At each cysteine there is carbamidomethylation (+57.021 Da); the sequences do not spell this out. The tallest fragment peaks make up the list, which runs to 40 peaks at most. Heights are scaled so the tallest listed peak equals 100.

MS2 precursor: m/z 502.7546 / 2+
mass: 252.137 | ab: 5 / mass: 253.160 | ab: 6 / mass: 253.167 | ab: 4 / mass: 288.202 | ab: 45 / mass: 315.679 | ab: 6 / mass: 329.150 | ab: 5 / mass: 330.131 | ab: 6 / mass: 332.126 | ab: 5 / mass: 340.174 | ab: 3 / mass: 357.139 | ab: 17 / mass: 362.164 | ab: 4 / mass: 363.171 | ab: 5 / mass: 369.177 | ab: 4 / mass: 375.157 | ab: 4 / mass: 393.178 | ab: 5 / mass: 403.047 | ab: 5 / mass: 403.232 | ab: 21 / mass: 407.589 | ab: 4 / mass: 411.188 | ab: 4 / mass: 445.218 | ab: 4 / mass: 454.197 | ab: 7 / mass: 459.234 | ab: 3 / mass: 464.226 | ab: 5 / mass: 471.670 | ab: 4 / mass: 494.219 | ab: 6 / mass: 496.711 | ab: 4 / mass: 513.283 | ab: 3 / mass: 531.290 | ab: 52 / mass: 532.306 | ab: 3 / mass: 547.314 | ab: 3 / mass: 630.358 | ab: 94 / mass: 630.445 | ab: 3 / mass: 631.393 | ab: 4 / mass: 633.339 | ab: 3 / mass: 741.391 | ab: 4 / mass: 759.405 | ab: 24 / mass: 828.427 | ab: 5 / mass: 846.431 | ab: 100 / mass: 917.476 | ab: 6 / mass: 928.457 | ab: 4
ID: SASEVQDLR - 0.99
PTMs: none; Chemical formula: C40H69N13O17; Calculated monoisotopic mass: 1003.4934 Da; Mass error: +1.2 ppm; Share of listed intensity explained: 77%; Cleavages seen: 7 of 8; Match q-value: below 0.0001; Source protein: Helix-turn-helix transcriptional regulator (CCNA_01058, A0A0H3C777); Position in protein: 9-17; Protein's organism: Caulobacter vibrioides; Order not shown by the fragments: L8-R9
Identified fragments:
mz,ion
288.202,y2
315.679,y5++
357.139,b4-H2O
375.157,b4
403.232,y3
459.234,y8++
513.283,y4-H2O
531.290,y4
630.358,y5
741.391,y6-H2O
759.405,y6
828.427,y7-H2O
846.431,y7
917.476,y8

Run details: Sampled organism(s): Caulobacter vibrioides NA1000. Recorded for this sample: strain: NA1000; material: whole cells. Digestion was done with trypsin. Instrument: timsTOF Pro.